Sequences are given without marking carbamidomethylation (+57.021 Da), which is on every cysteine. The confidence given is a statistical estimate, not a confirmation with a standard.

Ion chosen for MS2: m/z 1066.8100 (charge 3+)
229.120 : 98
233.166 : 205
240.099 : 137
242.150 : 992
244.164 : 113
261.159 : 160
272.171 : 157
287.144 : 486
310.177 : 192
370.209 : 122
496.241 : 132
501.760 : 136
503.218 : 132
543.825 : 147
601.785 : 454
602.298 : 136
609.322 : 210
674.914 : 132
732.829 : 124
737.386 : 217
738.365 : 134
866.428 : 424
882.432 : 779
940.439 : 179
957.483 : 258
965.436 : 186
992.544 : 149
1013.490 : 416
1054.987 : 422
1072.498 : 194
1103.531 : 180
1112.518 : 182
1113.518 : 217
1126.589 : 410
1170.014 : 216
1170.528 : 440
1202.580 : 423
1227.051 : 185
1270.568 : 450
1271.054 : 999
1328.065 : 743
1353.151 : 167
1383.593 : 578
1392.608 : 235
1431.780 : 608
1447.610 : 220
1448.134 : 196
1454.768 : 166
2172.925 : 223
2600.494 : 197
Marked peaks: y2 +PR at 272.171, y8^2 at 501.760, y10 +AE at 1202.580, y10^2 at 601.785, y12^2 +FD at 732.829, y15^2 +VSL at 882.432, y18^2 +TED at 1054.987, y19^2 +D at 1112.518, y20^2 +D at 1170.014, y21^2 +N at 1227.051, y22^2 +S at 1270.568, y23^2 +D at 1328.065, y9-H2O at 1113.518, y24-NH3^2 at 1383.593, y25-NH3^2 at 1447.610, internal LQQ at 370.209
ID: (+43.01)-MLQQDSNDDTEDVSLFDAEEETTNRPR (fairly confident)
Modifications: carbamylation on the N-terminus
Elemental formula: C128H200N38O56S
Mass error: +12.2 ppm
Matched intensity: 37%
Bonds covered: 11 of 26
Measured neutral mass: 3197.408 Da
Order not fixed by the main ion series: M1-Q4, T10-D12, V13-L15, F16-D17, A18-E19, E20-R25, P26-R27

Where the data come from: The sample under study is from Homo sapiens. Conditions of this sample: material: colon mucosa biopsy (sigmoid); clinical group: healthy control; method: nanoLC C18, Q Exactive Plus, positive DDA, label-free. The enzyme used for digestion was trypsin. Fragmentation by HCD.